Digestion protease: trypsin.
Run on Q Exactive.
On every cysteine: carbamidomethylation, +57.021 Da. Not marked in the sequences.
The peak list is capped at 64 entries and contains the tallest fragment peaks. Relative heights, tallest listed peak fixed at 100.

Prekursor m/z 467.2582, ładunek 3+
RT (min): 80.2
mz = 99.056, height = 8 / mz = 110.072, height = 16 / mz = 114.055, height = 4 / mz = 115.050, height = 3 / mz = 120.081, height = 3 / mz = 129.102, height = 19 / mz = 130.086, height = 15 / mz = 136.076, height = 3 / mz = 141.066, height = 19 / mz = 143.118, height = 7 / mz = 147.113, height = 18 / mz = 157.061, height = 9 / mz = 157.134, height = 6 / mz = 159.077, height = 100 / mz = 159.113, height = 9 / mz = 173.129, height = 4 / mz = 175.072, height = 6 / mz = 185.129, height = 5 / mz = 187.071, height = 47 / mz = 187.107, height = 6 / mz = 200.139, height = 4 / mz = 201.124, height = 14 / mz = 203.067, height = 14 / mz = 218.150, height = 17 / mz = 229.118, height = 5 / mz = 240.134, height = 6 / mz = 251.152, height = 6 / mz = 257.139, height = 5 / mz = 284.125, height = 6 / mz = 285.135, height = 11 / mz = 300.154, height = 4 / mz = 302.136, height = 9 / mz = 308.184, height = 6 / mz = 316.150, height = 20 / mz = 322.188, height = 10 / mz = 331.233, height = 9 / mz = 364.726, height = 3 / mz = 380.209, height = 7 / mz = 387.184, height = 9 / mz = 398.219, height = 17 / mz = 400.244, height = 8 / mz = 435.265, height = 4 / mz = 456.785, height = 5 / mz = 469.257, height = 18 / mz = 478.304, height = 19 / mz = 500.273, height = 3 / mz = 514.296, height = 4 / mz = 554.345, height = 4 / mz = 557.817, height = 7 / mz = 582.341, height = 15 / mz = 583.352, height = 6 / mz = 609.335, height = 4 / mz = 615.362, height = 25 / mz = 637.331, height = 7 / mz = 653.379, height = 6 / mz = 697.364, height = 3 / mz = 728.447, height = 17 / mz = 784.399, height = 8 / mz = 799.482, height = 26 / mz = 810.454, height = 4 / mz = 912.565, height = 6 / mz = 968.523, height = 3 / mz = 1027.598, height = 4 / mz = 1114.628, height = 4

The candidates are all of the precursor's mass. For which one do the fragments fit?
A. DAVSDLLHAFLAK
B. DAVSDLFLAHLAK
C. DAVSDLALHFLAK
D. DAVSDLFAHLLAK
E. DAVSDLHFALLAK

It is C, DAVSDLALHFLAK.

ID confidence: 0.99
Fragment annotation: 110.07 [imm. H] | 120.08 [imm. F] | 129.10 [y1-H2O] | 130.09 [y1-NH3] | 147.11 [y1] | 157.13 [internal LA-CO] | 159.08 [a2] | 159.11 [internal VS-CO] | 175.07 [internal SD-CO] | 185.13 [internal LA] | 187.07 [b2] | 187.11 [internal VS] | 200.14 [y2-H2O] | 201.12 [y2-NH3] | 203.07 [internal SD] | 218.15 [y2] | 229.12 [internal DL] | 251.15 [internal LH] | 257.14 [internal HF-CO] | 284.13 [internal VSD-H2O] | 285.14 [internal HF] | 300.15 [internal DLA] | 302.14 [internal VSD] | 308.18 [y5^2] | 316.15 [internal SDL] | 322.19 [internal ALH] | 331.23 [y3] | 364.73 [y6^2] | 387.18 [internal SDLA] | 398.22 [internal LHF] | 400.24 [y7^2] | 456.79 [y8^2] | 469.26 [internal ALHF] | 478.30 [y4] | 514.30 [y9^2] | 557.82 [y10^2] | 615.36 [y5] | 728.45 [y6] | 799.48 [y7] | 912.57 [y8] | 1027.60 [y9] | 1114.63 [y10]